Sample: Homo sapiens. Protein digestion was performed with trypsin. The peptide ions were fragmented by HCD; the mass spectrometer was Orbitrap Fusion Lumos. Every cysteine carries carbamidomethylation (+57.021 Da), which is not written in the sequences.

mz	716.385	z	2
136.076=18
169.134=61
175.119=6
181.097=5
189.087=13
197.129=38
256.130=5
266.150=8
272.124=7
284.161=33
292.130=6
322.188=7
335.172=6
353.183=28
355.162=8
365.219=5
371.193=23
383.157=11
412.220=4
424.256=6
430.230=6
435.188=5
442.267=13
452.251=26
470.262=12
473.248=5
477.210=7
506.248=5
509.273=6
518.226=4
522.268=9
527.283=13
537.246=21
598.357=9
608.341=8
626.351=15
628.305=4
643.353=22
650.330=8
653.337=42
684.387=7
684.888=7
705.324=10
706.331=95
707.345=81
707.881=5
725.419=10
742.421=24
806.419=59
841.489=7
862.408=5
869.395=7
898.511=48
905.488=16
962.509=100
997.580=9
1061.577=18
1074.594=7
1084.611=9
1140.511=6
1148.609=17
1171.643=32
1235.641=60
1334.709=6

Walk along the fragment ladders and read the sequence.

The precursor is at m/z 716.385, its charge is 2+, and its neutral mass is 1430.755 Da.

y ions read from the C-terminal end; the starting point is water plus a proton (19.018):
y1 175.119: +156.101 = R
y ion 537.246: +362.127 = an open gap
y ion 650.330: +113.084 = L/I
y ion 707.345: +57.015 = G
y ion 806.419: +99.074 = V
y ion 905.488: +99.069 = V
y ion 962.509: +57.021 = G
y ion 1061.577: +99.068 = V
y ion 1148.609: +87.032 = S
y ion 1235.641: +87.032 = S
y ion 1334.709: +99.068 = V
From the last y ion up to MH+: 97.05 = P

b ions: N-terminus first, starting mass one proton (1.007):
b2 197.129: +196.122 = tentatively P + V, order unknown
b3 284.161: +87.032 = S
b4 371.193: +87.032 = S
b5 470.262: +99.069 = V
b6 527.283: +57.021 = G
b7 626.351: +99.068 = V
b8 725.419: +99.068 = V

Combined: PVSSVGVVGL<gap 362.127>R. These steps give only the mass of each gap. L = Leu or Ile.

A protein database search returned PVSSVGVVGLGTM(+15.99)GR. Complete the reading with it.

The gap of 362.127 is GTM(+15.99)G, calculated 362.126.
Calculated mass 1430.755 Da; observed 1430.755 Da.

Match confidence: 99%
Peaks accounted for:
- y10+, 962.509
- y7+, 707.345
- a2+, 169.134
- y13+, 1235.641
- y8+, 806.419
- y10-CH4SO+, 898.511
- b2+, 197.129
- b3+, 284.161
- y13-CH4SO+, 1171.643
- b4-H2O+, 353.183
- b5-H2O+, 452.251
- y8-CH4SO+, 742.421
- b4+, 371.193
- y7-CH4SO+, 643.353
- y5+, 537.246
- y11+, 1061.577
- y12+, 1148.609
- y9+, 905.488
- b7+, 626.351
- a5+, 442.267
- b6+, 527.283
- b5+, 470.262
- b8+, 725.419
- y12-CH4SO+, 1084.611
- a7+, 598.357
- y11-CH4SO+, 997.580
- y6+, 650.330
- b3-H2O+, 266.150
- b7-H2O+, 608.341
- p-CH4SO++, 684.387
- p-CH4SO++ isotope, 684.888
- y9-CH4SO+, 841.489
- b6-H2O+, 509.273
- y1+, 175.119
- y14+, 1334.709
- y10-NH3++, 473.248